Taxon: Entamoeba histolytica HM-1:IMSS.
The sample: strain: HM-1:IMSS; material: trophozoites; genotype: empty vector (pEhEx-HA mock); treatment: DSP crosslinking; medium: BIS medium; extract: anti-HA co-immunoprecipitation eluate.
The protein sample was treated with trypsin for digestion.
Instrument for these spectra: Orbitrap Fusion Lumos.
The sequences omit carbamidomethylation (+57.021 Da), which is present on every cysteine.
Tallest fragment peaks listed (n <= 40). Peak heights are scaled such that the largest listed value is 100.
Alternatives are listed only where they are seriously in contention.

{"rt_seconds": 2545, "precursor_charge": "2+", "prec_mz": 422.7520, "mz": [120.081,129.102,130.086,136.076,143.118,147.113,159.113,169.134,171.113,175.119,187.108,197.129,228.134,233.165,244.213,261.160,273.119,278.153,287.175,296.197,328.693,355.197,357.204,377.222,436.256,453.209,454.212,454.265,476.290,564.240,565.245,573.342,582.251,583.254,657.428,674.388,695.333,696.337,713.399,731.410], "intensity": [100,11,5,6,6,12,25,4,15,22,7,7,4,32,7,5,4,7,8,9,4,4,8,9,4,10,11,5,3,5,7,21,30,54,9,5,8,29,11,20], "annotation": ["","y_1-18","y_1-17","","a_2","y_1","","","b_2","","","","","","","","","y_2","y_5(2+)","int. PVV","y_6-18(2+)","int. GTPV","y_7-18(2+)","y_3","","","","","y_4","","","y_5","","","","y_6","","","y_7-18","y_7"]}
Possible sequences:
- IGTPVVMK: 99%
Calculated mass: 843.4888 Da; Error: +0.8 ppm; Explained intensity: 29%; Cleavages seen: 7 of 7; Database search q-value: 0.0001; Protein: Acetyl-CoA synthetase, putative (EHI_178960, C4LUV9); Residues: 518-525; Organism: Entamoeba histolytica; Neutral mass: 843.489 Da; Order not shown by the fragments: none